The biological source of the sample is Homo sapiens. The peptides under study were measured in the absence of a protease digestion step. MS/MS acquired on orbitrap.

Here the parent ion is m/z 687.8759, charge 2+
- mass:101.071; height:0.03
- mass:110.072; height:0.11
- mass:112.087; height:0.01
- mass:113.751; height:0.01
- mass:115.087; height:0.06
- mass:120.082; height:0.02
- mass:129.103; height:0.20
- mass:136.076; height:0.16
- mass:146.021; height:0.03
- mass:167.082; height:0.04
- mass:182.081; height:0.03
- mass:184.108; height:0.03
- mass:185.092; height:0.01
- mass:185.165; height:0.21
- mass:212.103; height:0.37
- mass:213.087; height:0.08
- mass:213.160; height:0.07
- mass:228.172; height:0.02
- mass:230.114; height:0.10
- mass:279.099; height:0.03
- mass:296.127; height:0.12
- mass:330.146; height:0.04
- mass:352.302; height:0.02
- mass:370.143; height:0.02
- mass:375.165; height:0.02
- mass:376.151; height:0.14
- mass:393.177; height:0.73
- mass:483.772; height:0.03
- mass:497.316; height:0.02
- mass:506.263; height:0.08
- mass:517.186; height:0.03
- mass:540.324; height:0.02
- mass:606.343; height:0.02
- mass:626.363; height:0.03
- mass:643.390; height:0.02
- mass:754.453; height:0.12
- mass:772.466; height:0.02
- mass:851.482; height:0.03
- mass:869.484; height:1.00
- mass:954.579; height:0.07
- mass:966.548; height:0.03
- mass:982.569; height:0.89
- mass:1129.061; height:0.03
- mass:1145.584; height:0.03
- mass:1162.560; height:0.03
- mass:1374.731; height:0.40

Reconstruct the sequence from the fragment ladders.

In neutral form, the 2+ precursor at m/z 687.8759 has a mass of 1373.737 Da.

The y series is read from the C-terminus and starts from water plus a proton (19.018):
y1 182.081: +163.063 = Y
y2 296.127: +114.046 = N
y3 393.177: +97.050 = P
y4 506.263: +113.086 = L/I
Remainder from the last y ion to MH+: 868.48 = a stretch of undetermined residues

b series (read from the N-terminus; start 1.007, a proton):
b2 213.160: +212.153 = a gap that could be L/I + V
b4 497.316: +284.156 = a gap that could be Q + R
b5 626.363: +129.047 = E
b6 754.453: +128.090 = K
b7 869.484: +115.031 = D
b8 982.569: +113.085 = L/I
MH+ minus water minus the last b ion: 374.16 = a stretch of undetermined residues

Reading, N- to C-terminus: [gap 212.153][gap 284.156]EKDLPNY (unresolved stretches are given as masses). Any L could be I.

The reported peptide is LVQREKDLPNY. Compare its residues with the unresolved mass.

The gap of 212.153 is LV, calculated 212.152.
The gap of 284.156 is QR, calculated 284.160.
Calculated mass 1373.730 Da; observed 1373.737 Da.

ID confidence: confident, 99%
Interpreted peaks: 101.071 = imm Q, 112.087 = imm R-NH3, 136.076 = imm Y, 182.081 = y1, 184.108 = PN-CO internal, 185.165 = a2, 212.103 = PN internal, 213.160 = b2, 279.099 = y2-NH3, 296.127 = y2, 375.165 = y3-H2O, 376.151 = y3-NH3, 393.177 = y3, 497.316 = b4, 506.263 = y4, 626.363 = b5, 754.453 = b6, 851.482 = b7-H2O, 869.484 = b7, 954.579 = a8, 982.569 = b8, 1374.731 = p